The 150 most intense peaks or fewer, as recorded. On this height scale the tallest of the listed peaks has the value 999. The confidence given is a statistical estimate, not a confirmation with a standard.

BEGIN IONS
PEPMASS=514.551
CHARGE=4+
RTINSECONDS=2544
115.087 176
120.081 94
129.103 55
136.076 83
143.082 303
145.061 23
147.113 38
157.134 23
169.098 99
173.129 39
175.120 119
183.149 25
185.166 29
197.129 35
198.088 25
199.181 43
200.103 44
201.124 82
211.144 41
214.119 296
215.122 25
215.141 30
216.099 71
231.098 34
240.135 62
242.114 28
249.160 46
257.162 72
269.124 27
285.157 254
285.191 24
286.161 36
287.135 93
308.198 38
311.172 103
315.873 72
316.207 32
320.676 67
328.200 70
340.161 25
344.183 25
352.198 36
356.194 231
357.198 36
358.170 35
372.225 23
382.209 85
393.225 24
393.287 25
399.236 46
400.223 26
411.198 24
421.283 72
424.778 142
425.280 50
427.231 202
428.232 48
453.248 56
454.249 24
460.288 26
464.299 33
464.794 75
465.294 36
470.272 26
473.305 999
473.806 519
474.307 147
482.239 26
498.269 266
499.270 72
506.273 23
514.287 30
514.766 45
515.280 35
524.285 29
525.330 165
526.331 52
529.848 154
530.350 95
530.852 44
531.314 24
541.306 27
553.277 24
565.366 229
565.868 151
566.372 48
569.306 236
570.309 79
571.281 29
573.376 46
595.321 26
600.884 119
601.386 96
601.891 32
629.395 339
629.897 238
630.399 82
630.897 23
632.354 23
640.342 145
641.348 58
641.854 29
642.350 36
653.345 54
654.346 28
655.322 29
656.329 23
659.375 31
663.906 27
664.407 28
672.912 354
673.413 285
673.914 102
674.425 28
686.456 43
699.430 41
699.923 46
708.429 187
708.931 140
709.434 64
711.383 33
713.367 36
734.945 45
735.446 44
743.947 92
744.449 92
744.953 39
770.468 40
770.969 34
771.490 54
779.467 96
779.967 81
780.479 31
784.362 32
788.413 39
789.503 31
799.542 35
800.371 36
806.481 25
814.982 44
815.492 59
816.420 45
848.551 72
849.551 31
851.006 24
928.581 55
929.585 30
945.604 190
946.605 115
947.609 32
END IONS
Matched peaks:
175.120: y1
525.330: y4
848.551: y7
424.778: y7++
945.604: y8
473.305: y8++
315.873: y8+++
529.848: y9++
565.366: y10++
600.884: y11++
629.395: y12++
672.912: y13++
708.429: y14++
743.947: y15++
779.467: y16++
814.982: y17++
143.082: b2
214.119: b3
285.157: b4
356.194: b5
427.231: b6
498.269: b7
569.306: b8
640.342: b9
711.383: b10
928.581: y8-NH3
464.794: y8-NH3++
663.906: y13-H2O++
699.430: y14-H2O++
699.923: y14-NH3++
734.945: y15-H2O++
770.468: y16-H2O++
115.087: a2
257.162: a4
328.200: a5
399.236: a6
470.272: a7
145.061: int. SG
183.149: int. IP-CO
198.088: int. ASG-H2O
200.103: int. GAA
211.144: int. IP
216.099: int. ASG
287.135: int. AASG
308.198: int. IPP
421.283: int. IPPL
464.299: int. IPPR
215.122: b3 M+1
286.161: b4 M+1
316.207: y8+++ M+1
357.198: b5 M+1
425.280: y7++ M+1
428.232: b6 M+1
465.294: y8-NH3++ M+1
473.806: y8++ M+1
474.307: y8++ M+2
499.270: b7 M+1
526.331: y4 M+1
530.350: y9++ M+1
530.852: y9++ M+2
565.868: y10++ M+1
566.372: y10++ M+2
570.309: b8 M+1
601.386: y11++ M+1
601.891: y11++ M+2
629.897: y12++ M+1
630.399: y12++ M+2
630.897: y12++ M+3
641.348: b9 M+1
642.350: b9 M+2
664.407: y13-H2O++ M+1
673.413: y13++ M+1
673.914: y13++ M+2
708.931: y14++ M+1
709.434: y14++ M+2
735.446: y15-H2O++ M+1
744.449: y15++ M+1
744.953: y15++ M+2
770.969: y16-H2O++ M+1
779.967: y16++ M+1
849.551: y7 M+1
929.585: y8-NH3 M+1
946.605: y8 M+1
947.609: y8 M+2
Best match: AAAAAAAAAASGAAIPPLIPPRR 99%
PTMs: none; Elemental formula: C91H155N29O25; Calculated mass: 2054.1749 Da; From protein: Insulin receptor substrate 4 (IRS4, O14654); Protein positions: 124-146; Organism: Homo sapiens; Neutral mass: 2054.175 Da; Stretches of unproven order: P17-I19, P20-R22

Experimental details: The analysed material came from Homo sapiens. Cleaved with trypsin. Fragmentation: HCD.